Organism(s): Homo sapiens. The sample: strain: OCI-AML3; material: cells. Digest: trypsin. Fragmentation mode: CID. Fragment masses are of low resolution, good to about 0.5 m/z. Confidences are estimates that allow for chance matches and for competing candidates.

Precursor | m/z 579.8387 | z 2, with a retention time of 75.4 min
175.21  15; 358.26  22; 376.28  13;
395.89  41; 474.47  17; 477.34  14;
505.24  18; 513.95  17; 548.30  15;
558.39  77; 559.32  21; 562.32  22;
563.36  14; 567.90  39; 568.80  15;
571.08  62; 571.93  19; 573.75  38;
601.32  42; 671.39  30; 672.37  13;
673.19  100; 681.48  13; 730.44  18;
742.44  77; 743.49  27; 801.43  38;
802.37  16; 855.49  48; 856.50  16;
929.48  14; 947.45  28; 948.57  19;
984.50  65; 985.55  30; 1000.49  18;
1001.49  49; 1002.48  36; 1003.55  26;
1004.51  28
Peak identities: 175.21 -> y1, 601.32 -> y5, 730.44 -> y6, 801.43 -> y7, 358.26 -> b1, 558.39 -> b3, 671.39 -> b4, 742.44 -> b5, 855.49 -> b6, 984.50 -> b7, 571.08 -> prec-H2O++, 559.32 -> b3 isotope, 672.37 -> b4 isotope, 743.49 -> b5 isotope, 802.37 -> y7 isotope, 856.50 -> b6 isotope, 985.55 -> b7 isotope
Sequences that fit:
1. [TMT6plex]-QAELAIER | 0.99
PTMs: a TMT 6/10/11-plex tag on the N-terminus
Chemical formula: C47[13C]4H88N13[15N]O16
Error: +1.8 ppm
Share of listed intensity explained: 50%
Protein: Phosphatidylinositol 4-kinase type 2-alpha (PI4K2A, Q9BTU6)
Neutral mass: 1157.663 Da
Residues the ladder does not order: none